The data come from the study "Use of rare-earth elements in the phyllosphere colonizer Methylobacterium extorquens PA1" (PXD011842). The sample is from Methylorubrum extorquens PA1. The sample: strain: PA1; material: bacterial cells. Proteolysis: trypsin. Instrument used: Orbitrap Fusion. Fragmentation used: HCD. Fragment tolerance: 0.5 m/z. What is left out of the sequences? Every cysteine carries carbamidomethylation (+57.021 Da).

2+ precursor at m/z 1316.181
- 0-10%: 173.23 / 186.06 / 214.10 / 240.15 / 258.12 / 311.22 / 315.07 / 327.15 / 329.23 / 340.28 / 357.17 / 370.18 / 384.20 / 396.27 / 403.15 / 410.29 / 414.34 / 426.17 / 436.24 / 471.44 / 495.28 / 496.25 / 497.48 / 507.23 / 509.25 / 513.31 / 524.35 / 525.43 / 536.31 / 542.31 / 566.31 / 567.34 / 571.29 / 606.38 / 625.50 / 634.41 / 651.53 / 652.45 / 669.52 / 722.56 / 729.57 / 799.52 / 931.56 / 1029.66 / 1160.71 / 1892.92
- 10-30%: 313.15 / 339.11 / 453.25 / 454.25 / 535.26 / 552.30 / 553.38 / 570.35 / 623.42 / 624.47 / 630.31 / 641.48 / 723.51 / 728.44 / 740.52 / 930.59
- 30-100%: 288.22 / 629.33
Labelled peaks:
240.15	b3-H2O+
258.12	b3+
288.22	y2+
329.23	a4+
339.11	b4-H2O+
357.17	b4+
403.15	y3+
453.25	b5-H2O+
471.44	b5+
542.31	a6+
552.30	b6-H2O+
553.38	b6-NH3+
570.35	b6+
629.33	y5+
630.31	y5+ isotope
641.48	a7+
651.53	b7-H2O+
652.45	b7-NH3+
669.52	b7+
723.51	b8-NH3+
728.44	y6+
729.57	y6+ isotope
740.52	b8+
799.52	y7+
930.59	y8+
931.56	y8+ isotope
1160.71	y10+
ID: GVTVNVVAPGYIATEMVMAVPEDIR 99%
Chemical formula: C116H191N29O36S2
Theoretical neutral mass: 2630.3448 Da
Cleavages seen: 13 of 24
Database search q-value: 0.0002
Observed mass: 2630.347 Da
Stretches of unproven order: G1-T3, P9-E15, M16-V17, P21-E22, I24-R25